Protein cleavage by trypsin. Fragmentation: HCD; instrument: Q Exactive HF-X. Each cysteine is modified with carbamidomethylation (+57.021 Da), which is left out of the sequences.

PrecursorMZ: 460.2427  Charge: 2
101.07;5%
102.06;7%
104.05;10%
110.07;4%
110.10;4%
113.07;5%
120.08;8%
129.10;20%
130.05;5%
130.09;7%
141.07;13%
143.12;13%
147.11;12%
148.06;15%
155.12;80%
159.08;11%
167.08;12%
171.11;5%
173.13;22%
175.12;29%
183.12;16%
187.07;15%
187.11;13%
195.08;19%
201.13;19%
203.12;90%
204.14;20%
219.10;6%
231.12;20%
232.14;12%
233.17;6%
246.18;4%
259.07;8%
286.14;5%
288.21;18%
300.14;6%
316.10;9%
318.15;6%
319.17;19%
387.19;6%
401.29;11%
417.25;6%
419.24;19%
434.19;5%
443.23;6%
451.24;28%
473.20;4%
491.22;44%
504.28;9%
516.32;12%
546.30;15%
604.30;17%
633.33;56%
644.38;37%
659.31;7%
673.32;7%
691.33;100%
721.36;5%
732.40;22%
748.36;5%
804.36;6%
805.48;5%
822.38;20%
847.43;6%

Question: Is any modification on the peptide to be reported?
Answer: Yes, modified as follows: oxidation on M2.

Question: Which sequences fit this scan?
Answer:
  QM[+15.9949]GADIIR (85%)
  QM[+15.9949]GADILR (15%)
Leucine and isoleucine cannot be told apart here.

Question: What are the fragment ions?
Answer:
| m/z | ion |
|---|---|
| 175.12 | y1 |
| 288.21 | y2 |
| 401.29 | y3 |
| 516.32 | y4 |
| 644.38 | y6 |
| 316.10 | b3-NH3 |
| 101.07 | a1 |
| 451.24 | p-H2O^2 |
| 104.05 | imm. M |
Probably mixed in: VMSIGDDGK [z=2] - y1 147.11, y2 204.14, b2 231.12, b3 318.15, y3 319.17, y4 434.19, y5 491.22, y6 604.30, y7 691.33, y8 822.38